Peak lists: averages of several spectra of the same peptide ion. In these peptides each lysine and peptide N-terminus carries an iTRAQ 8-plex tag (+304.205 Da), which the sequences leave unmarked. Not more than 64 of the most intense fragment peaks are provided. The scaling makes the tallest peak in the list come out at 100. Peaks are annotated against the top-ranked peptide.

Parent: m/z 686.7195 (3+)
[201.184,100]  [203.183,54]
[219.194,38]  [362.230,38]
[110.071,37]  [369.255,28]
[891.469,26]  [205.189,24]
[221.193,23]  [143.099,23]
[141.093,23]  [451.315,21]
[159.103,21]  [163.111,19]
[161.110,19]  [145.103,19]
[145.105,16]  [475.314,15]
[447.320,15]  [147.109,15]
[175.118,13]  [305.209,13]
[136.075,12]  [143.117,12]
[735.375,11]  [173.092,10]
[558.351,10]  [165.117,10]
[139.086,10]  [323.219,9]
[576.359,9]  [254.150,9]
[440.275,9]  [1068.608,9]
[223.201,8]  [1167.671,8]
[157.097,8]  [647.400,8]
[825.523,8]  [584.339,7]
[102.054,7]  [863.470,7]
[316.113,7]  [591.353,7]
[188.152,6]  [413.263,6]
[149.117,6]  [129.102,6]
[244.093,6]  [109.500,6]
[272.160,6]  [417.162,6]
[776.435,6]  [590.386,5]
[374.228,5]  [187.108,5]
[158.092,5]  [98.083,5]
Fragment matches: 362.230 b1, 891.469 b6, 451.315 y1, 475.314 b2, 447.320 a2, 305.209 cleaved tag, 558.351 b3-H2O, 576.359 b3, 1068.608 y6, 1167.671 y7, 647.400 b4, 825.523 y4, 584.339 y7++, 102.054 imm(E), 863.470 a6, 316.113 int. AED, 413.263 y4++, 417.162 int. TAED, 776.435 b5, 590.386 y2-NH3
Possible identities: {"GLTAEDVNEAFRK": "99%"}
PTMs: only the fixed ones; Molecular formula: C76[13C]14H148N24[15N]2O28; Calculated mass: 2057.1367 Da; Bond coverage: 9 of 12; From protein: Glyceraldehyde-3-phosphate dehydrogenase GAPB, chloroplastic (GAPB, P25857); Location: 335-347

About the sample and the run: Sample source (organism): Arabidopsis thaliana. Note that fragmentation was by HCD.